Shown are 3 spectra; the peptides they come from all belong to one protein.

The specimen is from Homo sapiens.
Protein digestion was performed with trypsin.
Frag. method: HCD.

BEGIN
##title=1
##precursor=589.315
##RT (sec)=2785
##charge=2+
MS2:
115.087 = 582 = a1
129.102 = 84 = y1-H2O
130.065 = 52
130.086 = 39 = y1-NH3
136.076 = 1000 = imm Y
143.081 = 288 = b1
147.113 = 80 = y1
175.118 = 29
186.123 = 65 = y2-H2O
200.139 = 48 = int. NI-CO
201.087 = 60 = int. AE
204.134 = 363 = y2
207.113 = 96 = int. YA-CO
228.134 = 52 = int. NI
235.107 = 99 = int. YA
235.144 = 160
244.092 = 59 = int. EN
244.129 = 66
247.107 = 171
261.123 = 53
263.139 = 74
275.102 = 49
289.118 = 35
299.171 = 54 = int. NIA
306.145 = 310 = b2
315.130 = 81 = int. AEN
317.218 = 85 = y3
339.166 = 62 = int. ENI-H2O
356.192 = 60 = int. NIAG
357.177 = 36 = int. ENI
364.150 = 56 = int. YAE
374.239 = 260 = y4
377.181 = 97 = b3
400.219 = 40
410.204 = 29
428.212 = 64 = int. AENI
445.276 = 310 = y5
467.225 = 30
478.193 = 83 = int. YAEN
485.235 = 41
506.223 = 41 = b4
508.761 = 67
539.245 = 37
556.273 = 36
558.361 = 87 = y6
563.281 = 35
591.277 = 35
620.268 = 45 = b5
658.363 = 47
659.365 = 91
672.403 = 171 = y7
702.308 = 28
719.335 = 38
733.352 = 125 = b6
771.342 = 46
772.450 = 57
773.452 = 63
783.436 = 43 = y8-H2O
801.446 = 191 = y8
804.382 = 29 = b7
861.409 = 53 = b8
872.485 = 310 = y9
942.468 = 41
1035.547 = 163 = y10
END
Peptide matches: {"[Carbamyl]-VYAENIAGIGK": "99%"}

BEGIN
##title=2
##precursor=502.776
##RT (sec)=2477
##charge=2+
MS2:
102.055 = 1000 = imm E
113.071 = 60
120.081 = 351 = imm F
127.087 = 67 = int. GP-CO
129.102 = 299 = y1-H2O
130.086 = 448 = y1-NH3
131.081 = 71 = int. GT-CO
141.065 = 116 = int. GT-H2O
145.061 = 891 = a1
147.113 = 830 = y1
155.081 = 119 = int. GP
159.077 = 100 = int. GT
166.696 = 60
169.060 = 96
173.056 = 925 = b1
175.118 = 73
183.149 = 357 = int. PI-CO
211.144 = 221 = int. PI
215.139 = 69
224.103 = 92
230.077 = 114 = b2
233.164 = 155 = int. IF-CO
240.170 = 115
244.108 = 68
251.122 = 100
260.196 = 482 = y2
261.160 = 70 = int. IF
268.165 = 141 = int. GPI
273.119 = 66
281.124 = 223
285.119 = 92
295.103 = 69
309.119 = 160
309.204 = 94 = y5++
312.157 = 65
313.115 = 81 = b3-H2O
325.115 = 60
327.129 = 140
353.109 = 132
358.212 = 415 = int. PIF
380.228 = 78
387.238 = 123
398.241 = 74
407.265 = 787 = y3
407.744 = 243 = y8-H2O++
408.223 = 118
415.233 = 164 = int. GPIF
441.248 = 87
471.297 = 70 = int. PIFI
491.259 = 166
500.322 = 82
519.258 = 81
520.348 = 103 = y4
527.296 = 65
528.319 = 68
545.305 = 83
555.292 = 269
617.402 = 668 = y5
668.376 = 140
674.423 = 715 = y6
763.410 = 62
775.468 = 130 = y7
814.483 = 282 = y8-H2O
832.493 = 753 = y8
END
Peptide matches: {"[Carbamyl]-EGTGPIFIK": "99%"}

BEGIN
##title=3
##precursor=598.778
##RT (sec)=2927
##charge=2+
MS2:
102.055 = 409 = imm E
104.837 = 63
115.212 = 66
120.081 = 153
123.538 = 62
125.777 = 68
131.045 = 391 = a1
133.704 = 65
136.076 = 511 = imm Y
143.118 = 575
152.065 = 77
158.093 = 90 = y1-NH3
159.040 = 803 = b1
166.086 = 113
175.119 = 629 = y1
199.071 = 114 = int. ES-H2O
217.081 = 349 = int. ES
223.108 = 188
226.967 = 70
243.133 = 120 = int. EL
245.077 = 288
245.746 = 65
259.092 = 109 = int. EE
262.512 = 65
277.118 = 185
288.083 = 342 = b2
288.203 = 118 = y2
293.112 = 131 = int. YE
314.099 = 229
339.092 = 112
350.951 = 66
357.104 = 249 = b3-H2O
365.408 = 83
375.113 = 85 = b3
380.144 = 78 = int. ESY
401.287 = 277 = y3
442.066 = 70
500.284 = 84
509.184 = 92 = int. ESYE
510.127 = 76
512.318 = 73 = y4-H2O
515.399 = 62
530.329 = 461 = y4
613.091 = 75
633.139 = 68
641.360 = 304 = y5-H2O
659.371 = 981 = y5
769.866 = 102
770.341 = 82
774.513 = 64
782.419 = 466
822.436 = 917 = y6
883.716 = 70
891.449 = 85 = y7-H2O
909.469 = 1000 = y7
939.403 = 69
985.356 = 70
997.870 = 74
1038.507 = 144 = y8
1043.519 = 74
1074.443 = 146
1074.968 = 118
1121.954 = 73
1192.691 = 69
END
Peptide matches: {"[Carbamyl]-DESYEELLR": "99%"}

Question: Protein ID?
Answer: Titin (TTN, Q8WZ42).